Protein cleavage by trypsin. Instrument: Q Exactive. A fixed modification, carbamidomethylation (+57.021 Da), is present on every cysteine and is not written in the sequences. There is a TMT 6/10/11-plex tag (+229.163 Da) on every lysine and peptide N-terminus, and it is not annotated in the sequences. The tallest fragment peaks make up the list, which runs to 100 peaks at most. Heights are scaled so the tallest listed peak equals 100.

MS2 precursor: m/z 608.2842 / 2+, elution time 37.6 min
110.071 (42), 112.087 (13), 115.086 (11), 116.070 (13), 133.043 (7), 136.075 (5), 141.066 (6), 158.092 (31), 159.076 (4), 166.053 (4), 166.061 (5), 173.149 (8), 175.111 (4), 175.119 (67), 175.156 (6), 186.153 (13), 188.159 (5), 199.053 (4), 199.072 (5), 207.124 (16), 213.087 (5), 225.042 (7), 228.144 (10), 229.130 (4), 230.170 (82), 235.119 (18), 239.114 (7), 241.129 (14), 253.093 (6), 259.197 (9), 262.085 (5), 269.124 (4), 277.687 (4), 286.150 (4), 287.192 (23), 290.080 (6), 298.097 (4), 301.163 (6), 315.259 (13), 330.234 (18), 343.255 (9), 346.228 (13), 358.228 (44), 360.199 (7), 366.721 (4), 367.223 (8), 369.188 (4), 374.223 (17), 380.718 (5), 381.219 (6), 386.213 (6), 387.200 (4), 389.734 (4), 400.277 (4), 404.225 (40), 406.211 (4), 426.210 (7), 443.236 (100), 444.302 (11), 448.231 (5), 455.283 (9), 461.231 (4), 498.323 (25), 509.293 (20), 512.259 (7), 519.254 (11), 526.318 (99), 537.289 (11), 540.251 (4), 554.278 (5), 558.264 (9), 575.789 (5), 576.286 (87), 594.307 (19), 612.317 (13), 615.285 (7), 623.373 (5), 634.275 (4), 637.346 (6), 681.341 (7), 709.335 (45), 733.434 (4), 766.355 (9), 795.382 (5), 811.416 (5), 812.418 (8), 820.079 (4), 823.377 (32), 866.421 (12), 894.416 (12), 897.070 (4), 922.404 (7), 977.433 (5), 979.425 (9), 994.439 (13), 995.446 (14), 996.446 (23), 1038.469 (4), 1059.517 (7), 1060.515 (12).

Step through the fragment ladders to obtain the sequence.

Neutral precursor mass: 1214.554 Da, from m/z 608.2842 at charge 2+.

Series: b; read from: N-terminus; start: a proton (1.007):
b1 287.192: +286.185 = G with the terminal +229.16
b2 374.223: +87.031 = S
b3 537.289: +163.066 = Y
b4 594.307: +57.018 = G
b5 709.335: +115.028 = a mass that would fit D
b6 766.355: +57.020 = G
b7 823.377: +57.022 = G
b8 894.416: +71.039 = A
Last b ion to MH+ minus water: 303.13 = a gap (could be M(+15.99) + R, in either order)

Sequence with mass gaps: GSYG[115.028 Da]GGA[303.13 Da].

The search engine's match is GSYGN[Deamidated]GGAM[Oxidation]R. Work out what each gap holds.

Gap 115.028 -> N[Deamidated] (115.027)
Gap 303.13 -> M[Oxidation]R (303.137)
Total: 1214.555 Da calculated, 1214.554 Da from the precursor.

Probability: 99%
Peak annotations: immonium R-NH3 112.087; immonium Y 136.075; y1-NH3 158.092; y1 175.119; whole tag 230.170; a1 259.197; b1 287.192; a2 346.228; b2 374.223; y4-CH4SO 386.213; y5-CH4SO 443.236; a3 509.293; b3 537.289; y6-CH4SO 558.264; prec-CH4SO^2+ 576.286; b4 594.307; y7-CH4SO 615.285; a5 681.341; b5 709.335; b6 766.355; a7 795.382; b7 823.377; a8 866.421; b8 894.416